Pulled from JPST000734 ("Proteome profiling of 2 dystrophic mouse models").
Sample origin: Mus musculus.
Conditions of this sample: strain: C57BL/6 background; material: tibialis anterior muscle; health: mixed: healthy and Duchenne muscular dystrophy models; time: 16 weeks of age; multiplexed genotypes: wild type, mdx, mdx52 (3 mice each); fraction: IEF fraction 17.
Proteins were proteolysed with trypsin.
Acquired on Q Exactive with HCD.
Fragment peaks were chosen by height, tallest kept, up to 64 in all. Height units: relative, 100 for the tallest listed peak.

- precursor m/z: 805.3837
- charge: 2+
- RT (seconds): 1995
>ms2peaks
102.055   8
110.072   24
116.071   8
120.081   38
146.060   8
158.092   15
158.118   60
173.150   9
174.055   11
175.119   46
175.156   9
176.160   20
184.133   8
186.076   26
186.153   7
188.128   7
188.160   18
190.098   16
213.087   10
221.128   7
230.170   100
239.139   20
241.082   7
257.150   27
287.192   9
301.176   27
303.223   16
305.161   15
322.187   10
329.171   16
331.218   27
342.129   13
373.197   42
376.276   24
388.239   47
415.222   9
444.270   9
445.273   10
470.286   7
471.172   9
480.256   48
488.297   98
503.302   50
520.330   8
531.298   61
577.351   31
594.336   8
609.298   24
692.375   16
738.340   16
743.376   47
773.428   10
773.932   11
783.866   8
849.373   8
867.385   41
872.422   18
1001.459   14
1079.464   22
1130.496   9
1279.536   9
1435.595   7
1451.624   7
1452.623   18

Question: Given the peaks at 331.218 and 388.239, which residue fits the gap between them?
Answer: Taking the difference yields 57.021, in agreement with glycine (G), residue mass 57.021.

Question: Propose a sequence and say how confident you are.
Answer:
#1 [TMT6plex]-TGE[Methyl]PDEEEGTFR	0.90

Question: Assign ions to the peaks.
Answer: 175.119 y1, 322.187 y2, 480.256 y4, 609.298 y5, 738.340 y6, 867.385 y7, 1079.464 y9, 1279.536 y11, 331.218 b1, 388.239 b2, 531.298 b3, 743.376 b5, 872.422 b6, 1001.459 b7, 1130.496 b8, 158.092 y1-NH3, 305.161 y2-NH3, 849.373 y7-H2O, 303.223 a1, 503.302 a3, 213.087 int(PD), 342.129 int(PDE), 471.172 int(PDEE), 102.055 imm(E), 120.081 imm(F), 230.170 intact tag

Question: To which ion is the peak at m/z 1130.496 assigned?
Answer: The ion at m/z 1130.496 is b8, corresponding to the first 8 residues (TGEPDEEE), charge 1+.

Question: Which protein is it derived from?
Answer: Phospholemman (Fxyd1, Q9Z239), residues 70 to 81.

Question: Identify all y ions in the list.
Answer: y1, y2, y4, y5, y6, y7, y9 and y11.

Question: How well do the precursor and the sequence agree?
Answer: The expected m/z is 805.3808, making the error +3.6 ppm.